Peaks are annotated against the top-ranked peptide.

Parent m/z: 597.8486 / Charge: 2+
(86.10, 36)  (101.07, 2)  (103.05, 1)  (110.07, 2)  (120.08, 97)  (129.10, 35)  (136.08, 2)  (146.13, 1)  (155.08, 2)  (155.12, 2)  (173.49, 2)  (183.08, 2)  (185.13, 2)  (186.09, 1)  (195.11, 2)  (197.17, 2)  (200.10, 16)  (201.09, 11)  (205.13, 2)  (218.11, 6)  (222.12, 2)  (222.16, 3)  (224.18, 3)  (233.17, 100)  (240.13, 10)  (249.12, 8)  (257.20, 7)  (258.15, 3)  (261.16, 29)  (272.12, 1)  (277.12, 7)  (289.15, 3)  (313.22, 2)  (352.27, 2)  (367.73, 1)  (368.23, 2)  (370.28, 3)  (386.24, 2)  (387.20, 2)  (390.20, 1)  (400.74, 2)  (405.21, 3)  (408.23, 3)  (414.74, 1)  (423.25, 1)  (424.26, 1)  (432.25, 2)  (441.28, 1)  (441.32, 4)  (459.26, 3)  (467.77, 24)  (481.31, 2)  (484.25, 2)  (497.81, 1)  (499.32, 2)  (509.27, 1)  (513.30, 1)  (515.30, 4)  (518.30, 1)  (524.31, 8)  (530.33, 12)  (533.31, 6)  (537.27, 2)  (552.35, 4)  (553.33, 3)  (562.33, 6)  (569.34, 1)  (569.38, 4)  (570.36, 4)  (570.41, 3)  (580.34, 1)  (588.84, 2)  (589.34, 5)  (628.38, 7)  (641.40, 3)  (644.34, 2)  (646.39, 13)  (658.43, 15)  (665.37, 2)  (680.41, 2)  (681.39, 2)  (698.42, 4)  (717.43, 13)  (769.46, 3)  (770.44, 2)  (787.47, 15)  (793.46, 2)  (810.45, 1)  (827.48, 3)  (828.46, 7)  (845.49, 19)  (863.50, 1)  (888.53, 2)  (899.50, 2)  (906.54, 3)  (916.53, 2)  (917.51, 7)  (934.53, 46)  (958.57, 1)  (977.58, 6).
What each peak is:
mz,ion
218.11,y2
289.15,y3
530.33,y5
658.43,y6
787.47,y7
934.53,y8
467.77,y8++
524.31,y9++
261.16,b2
408.23,b3
537.27,b4
665.37,b5
793.46,b6
906.54,b7
977.58,b8
553.33,b9++
200.10,y2-H2O
201.09,y2-NH3
272.12,y3-NH3
513.30,y5-NH3
641.40,y6-NH3
769.46,y7-H2O
770.44,y7-NH3
916.53,y8-H2O
917.51,y8-NH3
459.26,y8-NH3++
888.53,b7-H2O
233.17,a2
509.27,a4
588.84,p-H2O++
589.34,p-NH3++
185.13,int LA
240.13,int EK-H2O
249.12,int FE-CO
257.20,int KK
258.15,int EK
277.12,int FE
313.22,int KLA
368.23,int EKK-H2O
370.28,int KKL
386.24,int EKK
387.20,int FEK-H2O
390.20,int IFE
405.21,int FEK
441.28,int KLAQ
441.32,int KKLA
499.32,int EKKL
518.30,int IFEK
533.31,int FEKK
86.10,L/I immonium
101.07,Q immonium
120.08,F immonium
Proposed sequence: FIFEKKLAQA
Confidence: 99%
Chemical formula: C58H91N13O14
Error: +1.5 ppm
Intensity explained: 74%
Bonds covered: 9 of 9
Observed mass: 1193.683 Da

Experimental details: Sample organism: Homo sapiens. Experimental condition: run type: fraction series; strain: SK-N-MC expressing HLA-A*02:01; material: cells; health: Ewing sarcoma; treatment: interferon gamma; dose: 100 IU/mL; time: 24 h; extract: HLA class I peptides (bb7.2 immunoprecipitation); fraction: 1. Note that the peptides were measured with no protease digestion. Precursors were fragmented using HCD; instrument: Orbitrap Fusion.